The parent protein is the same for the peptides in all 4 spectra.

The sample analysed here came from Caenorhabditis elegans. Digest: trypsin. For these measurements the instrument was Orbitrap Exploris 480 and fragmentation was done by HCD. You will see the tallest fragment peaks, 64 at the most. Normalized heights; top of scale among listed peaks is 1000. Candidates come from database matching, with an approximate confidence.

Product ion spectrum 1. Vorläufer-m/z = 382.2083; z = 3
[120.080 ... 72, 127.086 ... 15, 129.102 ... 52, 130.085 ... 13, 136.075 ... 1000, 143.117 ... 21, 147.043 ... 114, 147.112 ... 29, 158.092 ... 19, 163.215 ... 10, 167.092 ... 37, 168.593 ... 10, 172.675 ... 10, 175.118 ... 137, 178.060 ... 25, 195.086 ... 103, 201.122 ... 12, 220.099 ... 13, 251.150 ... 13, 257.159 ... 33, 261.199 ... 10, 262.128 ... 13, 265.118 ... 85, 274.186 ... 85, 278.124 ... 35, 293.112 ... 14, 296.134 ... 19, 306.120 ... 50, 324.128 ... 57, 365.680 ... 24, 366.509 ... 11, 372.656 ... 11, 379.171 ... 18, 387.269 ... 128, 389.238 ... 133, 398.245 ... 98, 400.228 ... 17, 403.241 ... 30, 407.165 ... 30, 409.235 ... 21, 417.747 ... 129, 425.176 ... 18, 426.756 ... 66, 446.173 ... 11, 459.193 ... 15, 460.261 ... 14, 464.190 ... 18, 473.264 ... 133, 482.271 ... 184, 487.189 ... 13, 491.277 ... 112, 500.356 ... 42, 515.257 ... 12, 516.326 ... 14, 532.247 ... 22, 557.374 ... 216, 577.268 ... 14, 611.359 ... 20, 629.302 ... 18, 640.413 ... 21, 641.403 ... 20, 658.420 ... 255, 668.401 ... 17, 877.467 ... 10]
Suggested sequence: YEGHTGLIVR
Match confidence: secure, 99%
Annotated peaks:
| m/z | ion |
|---|---|
| 136.075 | immonium Y |
| 158.092 | y1-NH3 |
| 167.092 | internal GH-CO |
| 175.118 | y1 |
| 195.086 | internal GH |
| 257.159 | y2-NH3 |
| 265.118 | a2 |
| 274.186 | y2 |
| 278.124 | internal GHT-H2O |
| 293.112 | b2 |
| 296.134 | internal GHT |
| 306.120 | internal EGH-H2O |
| 324.128 | internal EGH |
| 387.269 | y3 |
| 389.238 | y7-H2O(2+) |
| 398.245 | y7(2+) |
| 417.747 | y8-H2O(2+) |
| 425.176 | internal EGHT |
| 426.756 | y8(2+) |
| 459.193 | a4 |
| 482.271 | y9-H2O(2+) |
| 487.189 | b4 |
| 491.277 | y9(2+) |
| 500.356 | y4 |
| 557.374 | y5 |
| 640.413 | y6-H2O |
| 658.420 | y6 |

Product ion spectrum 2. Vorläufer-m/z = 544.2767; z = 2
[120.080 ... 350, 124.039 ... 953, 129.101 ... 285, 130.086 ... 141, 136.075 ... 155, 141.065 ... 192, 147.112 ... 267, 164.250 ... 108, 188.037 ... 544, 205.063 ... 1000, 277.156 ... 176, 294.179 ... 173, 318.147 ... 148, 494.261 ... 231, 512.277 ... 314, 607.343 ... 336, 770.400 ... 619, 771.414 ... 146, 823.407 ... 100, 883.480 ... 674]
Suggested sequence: GM(ox)IYIEAFK
Match confidence: secure, 99%
Annotated peaks:
| m/z | ion |
|---|---|
| 120.080 | immonium F |
| 129.101 | y1-H2O |
| 130.086 | y1-NH3 |
| 136.075 | immonium Y |
| 141.065 | b2-CH4SO |
| 147.112 | y1 |
| 205.063 | b2 |
| 277.156 | y2-NH3 |
| 294.179 | y2 |
| 318.147 | b3 |
| 494.261 | y4 |
| 512.277 | precursor-CH4SO(2+) |
| 607.343 | y5 |
| 770.400 | y6 |
| 883.480 | y7 |

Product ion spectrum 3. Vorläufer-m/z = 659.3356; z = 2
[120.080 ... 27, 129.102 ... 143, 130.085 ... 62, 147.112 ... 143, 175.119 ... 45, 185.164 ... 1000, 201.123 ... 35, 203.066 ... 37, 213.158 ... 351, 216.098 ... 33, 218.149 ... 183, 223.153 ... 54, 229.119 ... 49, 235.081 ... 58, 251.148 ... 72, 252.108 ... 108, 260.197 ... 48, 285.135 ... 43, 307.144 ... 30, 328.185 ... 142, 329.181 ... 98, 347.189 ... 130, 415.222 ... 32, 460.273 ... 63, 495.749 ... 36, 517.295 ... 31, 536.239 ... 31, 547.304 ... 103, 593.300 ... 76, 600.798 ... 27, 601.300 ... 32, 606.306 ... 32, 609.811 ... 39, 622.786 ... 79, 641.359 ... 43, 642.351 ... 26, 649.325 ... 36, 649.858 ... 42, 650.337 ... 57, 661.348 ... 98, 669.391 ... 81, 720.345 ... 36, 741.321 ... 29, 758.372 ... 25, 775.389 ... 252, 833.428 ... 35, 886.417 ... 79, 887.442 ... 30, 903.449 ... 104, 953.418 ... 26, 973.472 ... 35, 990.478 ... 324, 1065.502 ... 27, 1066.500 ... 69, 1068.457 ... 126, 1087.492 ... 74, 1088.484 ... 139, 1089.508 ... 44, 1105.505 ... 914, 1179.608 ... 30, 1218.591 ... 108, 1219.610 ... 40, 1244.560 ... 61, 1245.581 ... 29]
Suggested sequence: VLDSQNNSIEAK
Match confidence: secure, 99%
Annotated peaks:
| m/z | ion |
|---|---|
| 129.102 | y1-H2O |
| 130.085 | y1-NH3 |
| 147.112 | y1 |
| 185.164 | a2 |
| 201.123 | y2-NH3 |
| 203.066 | internal DS |
| 213.158 | b2 |
| 216.098 | internal SQ |
| 218.149 | y2 |
| 229.119 | internal LD |
| 328.185 | b3 |
| 329.181 | y3-H2O |
| 347.189 | y3 |
| 460.273 | y4 |
| 547.304 | y5 |
| 600.798 | y11-H2O(2+) |
| 601.300 | y11-H2O(2+)+i |
| 661.348 | y6 |
| 775.389 | y7 |
| 886.417 | y8-NH3 |
| 903.449 | y8 |
| 990.478 | y9 |
| 1087.492 | y10-H2O |
| 1088.484 | y10-NH3 |
| 1105.505 | y10 |
| 1218.591 | y11 |

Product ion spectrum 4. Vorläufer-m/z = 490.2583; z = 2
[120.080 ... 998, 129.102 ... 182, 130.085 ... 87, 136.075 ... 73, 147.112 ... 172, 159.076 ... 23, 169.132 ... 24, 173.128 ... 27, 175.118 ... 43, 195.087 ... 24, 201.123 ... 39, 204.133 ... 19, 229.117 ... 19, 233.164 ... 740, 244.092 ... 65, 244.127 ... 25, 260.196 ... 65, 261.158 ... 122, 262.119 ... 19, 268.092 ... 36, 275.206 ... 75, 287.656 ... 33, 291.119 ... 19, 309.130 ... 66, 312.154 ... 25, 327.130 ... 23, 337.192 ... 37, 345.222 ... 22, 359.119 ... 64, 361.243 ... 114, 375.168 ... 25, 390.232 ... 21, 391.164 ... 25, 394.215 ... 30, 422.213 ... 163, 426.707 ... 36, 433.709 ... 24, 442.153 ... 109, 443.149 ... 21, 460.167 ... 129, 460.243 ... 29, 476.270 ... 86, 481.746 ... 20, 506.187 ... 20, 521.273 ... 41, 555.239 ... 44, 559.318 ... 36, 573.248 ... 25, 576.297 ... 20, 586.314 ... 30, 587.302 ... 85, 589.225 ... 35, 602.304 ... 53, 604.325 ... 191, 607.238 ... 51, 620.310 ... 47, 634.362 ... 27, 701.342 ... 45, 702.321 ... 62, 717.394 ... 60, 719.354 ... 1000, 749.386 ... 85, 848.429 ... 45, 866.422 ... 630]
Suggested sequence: LFDQDTIK
Match confidence: secure, 99%
Annotated peaks:
| m/z | ion |
|---|---|
| 120.080 | immonium F |
| 129.102 | y1-H2O |
| 130.085 | y1-NH3 |
| 147.112 | y1 |
| 233.164 | a2 |
| 244.092 | internal DQ |
| 260.196 | y2 |
| 261.158 | b2 |
| 359.119 | internal DQD |
| 361.243 | y3 |
| 460.167 | internal DQDT |
| 476.270 | y4 |
| 481.746 | precursor-NH3(2+) |
| 506.187 | internal FDQD |
| 586.314 | y5-H2O |
| 587.302 | y5-NH3 |
| 604.325 | y5 |
| 701.342 | y6-H2O |
| 719.354 | y6 |
| 866.422 | y7 |

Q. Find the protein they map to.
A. Transcription elongation factor SPT5 (spt-5, Q21338).

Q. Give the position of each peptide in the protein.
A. GMIYIEAFK (229-237), LFDQDTIK (342-349), YEGHTGLIVR (486-495), VLDSQNNSIEAK (588-599).

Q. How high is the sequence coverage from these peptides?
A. 39 of the 1208 residues, or 3%.